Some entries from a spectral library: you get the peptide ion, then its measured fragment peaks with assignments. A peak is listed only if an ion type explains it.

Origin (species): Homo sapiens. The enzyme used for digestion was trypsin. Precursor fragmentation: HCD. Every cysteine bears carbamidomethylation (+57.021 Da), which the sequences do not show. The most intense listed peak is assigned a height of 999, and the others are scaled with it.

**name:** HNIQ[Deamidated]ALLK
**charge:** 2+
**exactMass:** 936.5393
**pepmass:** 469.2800
mass/charge;Rel. Int.;label
110.073;999;immonium H
129.104;411;y1-H2O
130.088;376;y1-NH3
147.114;601;y1
200.141;55;int. NI-CO
228.136;67;int. NI
235.085;80;b2-NH3
252.112;359;b2
260.199;358;y2
314.174;86;int. IQ[Deamidated]A
347.185;105;b3-H2O
357.180;51;int. NIQ[Deamidated]
365.197;110;b3
373.285;67;y3
428.218;183;int. NIQ[Deamidated]A
444.322;81;y4
460.277;72;p-H2O++
494.240;159;b4
537.280;90;a5
565.278;567;b5
573.363;70;y5
650.369;149;a6
661.342;91;b6-NH3
678.364;649;b6
686.451;193;y6
791.450;117;b7
800.497;430;y7
END
Confidence in the match: 99%

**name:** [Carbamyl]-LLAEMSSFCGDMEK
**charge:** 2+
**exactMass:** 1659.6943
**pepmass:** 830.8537
mass/charge;Rel. Int.;label
120.081;190;immonium F
129.102;306;a1
130.086;89;y1-NH3
147.112;193;y1
157.097;514;b1
185.128;135;int. LA
201.086;216;int. AE
270.180;999;b2
314.170;258;int. LAE
341.217;608;b3
407.195;130;y3
470.260;527;b4
579.242;193;y5
601.298;87;b5
739.268;207;y6
886.337;199;y7
973.372;275;y8
1060.404;495;y9
1191.443;349;y10
1320.488;224;y11
1391.526;195;y12
END
Confidence in the match: 99%